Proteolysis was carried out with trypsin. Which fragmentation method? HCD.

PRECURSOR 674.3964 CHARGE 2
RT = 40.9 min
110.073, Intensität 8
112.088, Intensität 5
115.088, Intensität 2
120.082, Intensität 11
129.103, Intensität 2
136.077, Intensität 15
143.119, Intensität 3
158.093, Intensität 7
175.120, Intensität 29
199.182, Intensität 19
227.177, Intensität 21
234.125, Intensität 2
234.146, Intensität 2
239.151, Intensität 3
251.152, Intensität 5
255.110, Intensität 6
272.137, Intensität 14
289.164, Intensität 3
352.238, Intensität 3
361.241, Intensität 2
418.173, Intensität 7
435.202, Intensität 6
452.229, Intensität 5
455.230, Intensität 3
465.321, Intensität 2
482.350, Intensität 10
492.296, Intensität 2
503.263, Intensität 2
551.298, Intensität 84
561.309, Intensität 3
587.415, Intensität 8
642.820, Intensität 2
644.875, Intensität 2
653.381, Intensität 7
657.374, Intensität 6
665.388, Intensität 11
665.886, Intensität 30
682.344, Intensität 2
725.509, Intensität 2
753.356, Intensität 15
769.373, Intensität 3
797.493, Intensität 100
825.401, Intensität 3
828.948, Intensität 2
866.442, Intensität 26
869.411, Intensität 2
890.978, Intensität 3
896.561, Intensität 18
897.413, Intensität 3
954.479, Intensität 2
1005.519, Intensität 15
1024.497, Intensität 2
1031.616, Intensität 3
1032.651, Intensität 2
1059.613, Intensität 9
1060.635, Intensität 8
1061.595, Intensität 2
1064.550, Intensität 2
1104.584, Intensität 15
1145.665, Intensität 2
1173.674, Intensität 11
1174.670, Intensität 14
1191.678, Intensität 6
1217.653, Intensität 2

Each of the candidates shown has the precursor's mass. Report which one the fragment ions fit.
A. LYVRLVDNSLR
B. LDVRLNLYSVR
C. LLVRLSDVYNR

The answer is C. b and y ion matches: 2 for A, 2 for B and 12 for C.

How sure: 99%
Annotation: 112.088 [immonium R-NH3], 136.077 [immonium Y], 158.093 [y(1)-NH3], 175.120 [y(1)], 199.182 [a(2)], 227.177 [b(2)], 272.137 [y(2)-NH3], 289.164 [y(2)], 435.202 [y(3)-NH3], 452.229 [y(3)], 465.321 [b(4)-NH3], 482.350 [b(4)], 503.263 [y(8)-NH3++], 551.298 [y(4)], 561.309 [y(9)++], 665.388 [prec-H2O++], 665.886 [prec-NH3++], 753.356 [y(6)], 797.493 [b(7)], 866.442 [y(7)], 896.561 [b(8)], 1005.519 [y(8)-NH3], 1104.584 [y(9)-NH3], 1173.674 [b(10)], 1174.670 [b(10) M+1]